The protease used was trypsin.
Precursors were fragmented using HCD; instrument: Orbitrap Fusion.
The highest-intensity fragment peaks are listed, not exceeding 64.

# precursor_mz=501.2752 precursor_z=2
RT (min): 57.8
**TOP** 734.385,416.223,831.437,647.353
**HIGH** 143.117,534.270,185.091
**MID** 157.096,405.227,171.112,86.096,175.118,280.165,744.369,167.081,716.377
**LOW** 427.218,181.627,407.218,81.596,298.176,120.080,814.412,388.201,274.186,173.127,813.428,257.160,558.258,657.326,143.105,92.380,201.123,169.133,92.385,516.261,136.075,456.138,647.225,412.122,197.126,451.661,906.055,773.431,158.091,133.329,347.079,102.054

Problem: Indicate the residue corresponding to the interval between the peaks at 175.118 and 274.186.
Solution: Peak-to-peak difference 99.068; matches valine (V), residue mass 99.068.

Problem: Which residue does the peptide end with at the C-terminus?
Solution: R, arginine.

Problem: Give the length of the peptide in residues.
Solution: The peptide is 9 residues long.

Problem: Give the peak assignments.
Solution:
L/I immonium 86.096
E immonium 102.054
a_2 143.117
internal PS-CO 157.096
y_1-NH3 158.091
internal PS-H2O 167.081
internal VP-CO 169.133
b_2 171.112
internal SI-CO 173.127
y_1 175.118
internal PS 185.091
internal VP 197.126
internal SI 201.123
y_2-NH3 257.160
y_2 274.186
internal PSI-H2O 280.165
internal PSI 298.176
y_3-NH3 388.201
y_3 405.227
y_7-H2O²⁺ 407.218
y_7²⁺ 416.223
internal PSIE 427.218
y_4-H2O 516.261
y_4 534.270
internal PSIEM 558.258
y_5 647.353
internal PSIEMV 657.326
y_6-H2O 716.377
y_6 734.385
y_7-H2O 813.428
y_7-NH3 814.412
y_7 831.437

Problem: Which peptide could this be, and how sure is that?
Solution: AVPSIEMVR, confident

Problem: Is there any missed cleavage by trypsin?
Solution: Zero missed sites.

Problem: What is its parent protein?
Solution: Glutamate-1-semialdehyde 2,1-aminomutase 1, chloroplastic (GSA1, P42799), residues 151 to 159; number of other genes with the same peptide: 4.